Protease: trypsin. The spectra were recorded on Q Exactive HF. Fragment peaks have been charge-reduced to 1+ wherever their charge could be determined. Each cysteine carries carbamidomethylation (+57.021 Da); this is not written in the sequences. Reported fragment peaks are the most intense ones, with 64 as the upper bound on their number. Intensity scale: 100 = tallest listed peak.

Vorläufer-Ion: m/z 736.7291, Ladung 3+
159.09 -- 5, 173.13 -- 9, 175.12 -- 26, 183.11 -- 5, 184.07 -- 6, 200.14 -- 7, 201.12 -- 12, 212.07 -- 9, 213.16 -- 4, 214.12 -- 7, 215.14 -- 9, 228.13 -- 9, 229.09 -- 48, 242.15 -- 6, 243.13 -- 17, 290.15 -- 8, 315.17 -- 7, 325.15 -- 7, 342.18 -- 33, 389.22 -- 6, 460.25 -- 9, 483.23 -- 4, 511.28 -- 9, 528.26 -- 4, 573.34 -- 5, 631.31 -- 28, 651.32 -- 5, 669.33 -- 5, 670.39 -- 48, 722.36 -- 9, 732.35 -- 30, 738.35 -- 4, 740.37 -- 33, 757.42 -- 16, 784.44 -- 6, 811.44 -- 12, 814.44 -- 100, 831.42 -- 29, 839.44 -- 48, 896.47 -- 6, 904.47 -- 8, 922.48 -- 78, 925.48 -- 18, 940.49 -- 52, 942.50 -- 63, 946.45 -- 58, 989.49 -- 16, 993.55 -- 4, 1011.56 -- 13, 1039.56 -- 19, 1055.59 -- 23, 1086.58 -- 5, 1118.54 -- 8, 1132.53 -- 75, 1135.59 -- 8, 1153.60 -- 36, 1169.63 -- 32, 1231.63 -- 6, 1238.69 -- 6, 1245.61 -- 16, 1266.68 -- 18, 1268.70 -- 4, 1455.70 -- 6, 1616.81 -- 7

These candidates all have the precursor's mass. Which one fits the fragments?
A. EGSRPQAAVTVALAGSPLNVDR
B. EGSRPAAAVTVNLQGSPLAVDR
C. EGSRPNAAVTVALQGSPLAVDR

Which one? B, EGSRPAAAVTVNLQGSPLAVDR. b and y ions matched to peaks: 5 for A, 20 for B and 14 for C.

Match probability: 99%
Fragment annotation:
y1 +R	175.12
y2 +D	290.15
y3 +V	389.22
y4 +A	460.25
y5 +L	573.34
y6 +P	670.39
y7 +S	757.42
y8 +G	814.44
y9 +Q	942.50
y10 +L	1055.59
y11 +N	1169.63
y12 +V	1268.70
y20^2	1011.56
b7	669.33
b8 +A	740.37
b9 +V	839.44
b10 +T	940.49
b11 +V	1039.56
b12 +N	1153.60
b13 +L	1266.68
y9-NH3	925.48
b7-H2O	651.32
b8-H2O	722.36
b10-H2O	922.48
b12-H2O	1135.59
a9	811.44
a13	1238.69
internal-VT-CO	173.13
internal-VT-H2O	183.11
internal-NL-CO	200.14
internal-VT	201.12
internal-VN	214.12
internal-NL	228.13
internal-LQ	242.15
internal-TVN	315.17